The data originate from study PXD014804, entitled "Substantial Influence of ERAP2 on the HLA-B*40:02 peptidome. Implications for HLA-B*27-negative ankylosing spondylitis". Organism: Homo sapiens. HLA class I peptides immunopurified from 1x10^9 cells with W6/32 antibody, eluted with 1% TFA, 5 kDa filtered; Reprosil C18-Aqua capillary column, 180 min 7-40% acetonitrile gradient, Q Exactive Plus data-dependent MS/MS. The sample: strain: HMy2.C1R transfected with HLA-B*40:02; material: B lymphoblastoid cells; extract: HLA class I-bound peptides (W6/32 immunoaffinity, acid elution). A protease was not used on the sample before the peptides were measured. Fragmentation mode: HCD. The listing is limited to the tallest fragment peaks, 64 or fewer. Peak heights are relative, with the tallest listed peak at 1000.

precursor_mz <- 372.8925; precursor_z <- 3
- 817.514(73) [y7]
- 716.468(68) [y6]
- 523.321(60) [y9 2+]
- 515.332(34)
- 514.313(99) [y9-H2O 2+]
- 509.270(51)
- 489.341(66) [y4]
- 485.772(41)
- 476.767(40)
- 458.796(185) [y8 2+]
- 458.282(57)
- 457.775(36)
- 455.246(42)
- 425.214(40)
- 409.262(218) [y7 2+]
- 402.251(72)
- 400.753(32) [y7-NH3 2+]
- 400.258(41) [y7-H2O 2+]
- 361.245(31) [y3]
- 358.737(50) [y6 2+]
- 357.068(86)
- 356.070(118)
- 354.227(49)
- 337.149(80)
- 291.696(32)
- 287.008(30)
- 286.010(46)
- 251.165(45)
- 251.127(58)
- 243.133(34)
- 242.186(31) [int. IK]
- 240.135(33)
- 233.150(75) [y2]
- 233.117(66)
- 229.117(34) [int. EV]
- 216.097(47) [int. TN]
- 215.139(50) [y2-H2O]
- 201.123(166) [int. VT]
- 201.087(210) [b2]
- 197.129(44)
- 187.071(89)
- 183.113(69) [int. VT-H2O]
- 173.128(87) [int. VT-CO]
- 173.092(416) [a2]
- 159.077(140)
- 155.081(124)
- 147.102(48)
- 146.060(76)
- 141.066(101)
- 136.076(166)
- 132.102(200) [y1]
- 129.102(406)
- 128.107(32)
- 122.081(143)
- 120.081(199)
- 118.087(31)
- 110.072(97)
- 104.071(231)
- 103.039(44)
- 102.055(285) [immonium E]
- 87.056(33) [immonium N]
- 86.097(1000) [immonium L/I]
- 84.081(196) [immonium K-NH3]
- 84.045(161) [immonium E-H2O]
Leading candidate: AEVTNIKKTL (confidence 0.99)
Formula: C49H89N13O16 | Backbone bonds with an ion: 8 of 9 | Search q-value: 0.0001